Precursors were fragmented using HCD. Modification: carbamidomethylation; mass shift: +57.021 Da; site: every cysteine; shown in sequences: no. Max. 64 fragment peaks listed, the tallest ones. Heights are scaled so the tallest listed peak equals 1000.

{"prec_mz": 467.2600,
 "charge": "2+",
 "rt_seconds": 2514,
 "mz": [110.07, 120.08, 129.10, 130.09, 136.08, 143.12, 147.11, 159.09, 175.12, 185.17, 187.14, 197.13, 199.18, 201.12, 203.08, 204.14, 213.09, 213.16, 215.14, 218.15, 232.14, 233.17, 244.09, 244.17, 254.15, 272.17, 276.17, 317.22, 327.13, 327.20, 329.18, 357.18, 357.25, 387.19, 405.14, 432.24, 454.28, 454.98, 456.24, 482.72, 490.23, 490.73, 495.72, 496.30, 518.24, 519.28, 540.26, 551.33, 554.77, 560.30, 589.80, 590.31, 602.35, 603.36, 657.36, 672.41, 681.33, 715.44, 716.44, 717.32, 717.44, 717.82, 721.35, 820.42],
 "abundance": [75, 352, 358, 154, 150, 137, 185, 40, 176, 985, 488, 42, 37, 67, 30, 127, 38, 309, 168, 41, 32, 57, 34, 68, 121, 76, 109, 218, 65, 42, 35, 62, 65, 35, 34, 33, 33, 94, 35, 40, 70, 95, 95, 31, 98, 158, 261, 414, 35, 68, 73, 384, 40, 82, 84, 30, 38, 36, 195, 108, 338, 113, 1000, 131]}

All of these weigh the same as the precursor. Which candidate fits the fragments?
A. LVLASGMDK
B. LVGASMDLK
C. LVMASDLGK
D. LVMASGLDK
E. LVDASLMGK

C, sequence LVMASDLGK.

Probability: 90%
Marked peaks: [(147.11, "y1"), (204.14, "y2"), (317.22, "y3"), (432.24, "y4"), (519.28, "y5"), (590.31, "y6"), (721.35, "y7"), (820.42, "y8"), (213.16, "b2"), (129.10, "y1-H2O"), (130.09, "y1-NH3"), (185.17, "a2"), (387.19, "internal ASDL"), (405.14, "internal MASD")]